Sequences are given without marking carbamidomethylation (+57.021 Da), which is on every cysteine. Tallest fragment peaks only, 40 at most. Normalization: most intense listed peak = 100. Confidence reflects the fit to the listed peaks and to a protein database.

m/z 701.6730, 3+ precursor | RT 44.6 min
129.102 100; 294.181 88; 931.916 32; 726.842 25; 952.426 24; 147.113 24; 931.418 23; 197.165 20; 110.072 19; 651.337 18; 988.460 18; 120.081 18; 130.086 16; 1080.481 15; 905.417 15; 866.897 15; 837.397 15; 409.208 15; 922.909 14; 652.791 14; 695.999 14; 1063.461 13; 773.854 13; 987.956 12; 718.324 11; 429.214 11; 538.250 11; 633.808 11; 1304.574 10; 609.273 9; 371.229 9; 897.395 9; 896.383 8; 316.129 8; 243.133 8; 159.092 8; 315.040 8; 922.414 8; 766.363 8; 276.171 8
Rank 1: KIEWLESHQDADIEDFK
Estimated confidence: 99%
Modifications: none; Elemental formula: C94H139N23O32; Calculated monoisotopic mass: 2101.9956 Da; Backbone bonds with an ion: 15 of 16; From protein: Endoplasmic reticulum chaperone BiP (HSPA5, P11021); Protein's organism: Homo sapiens; Observed mass: 2101.997 Da; Residues the ladder does not order: L5-E6
Fragment annotation:
129.102 100 y1-H2O+; 294.181 88 y2+; 931.916 32 y15++ 13C; 726.842 25 b12++; 952.426 24 y8+; 147.113 24 y1+; 931.418 23 y15++; 197.165 20 unassigned; 110.072 19 immonium H; 651.337 18 y5+; 988.460 18 y16++ 13C; 120.081 18 immonium F; 130.086 16 y1-NH3+; 1080.481 15 y9+; 905.417 15 b15++; 866.897 15 y14++; 837.397 15 y7+; 409.208 15 y3+; 922.909 14 y15-NH3++; 652.791 14 y11++; 695.999 14 parent-NH3+++; 1063.461 13 y9-NH3+; 773.854 13 y13++; 987.956 12 y16++; 718.324 11 b12-NH3++; 429.214 11 internal IEW; 538.250 11 y4+; 633.808 11 b10++; 1304.574 10 y11+; 609.273 9 y10++; 371.229 9 b3+; 897.395 9 unassigned; 896.383 8 unassigned; 316.129 8 internal EW; 243.133 8 internal IE; 159.092 8 immonium W; 315.040 8 unassigned; 922.414 8 y15-H2O++; 766.363 8 y6+; 276.171 8 y2-H2O+

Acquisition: This sample is of Homo sapiens origin. MS2 fragmentation method: HCD.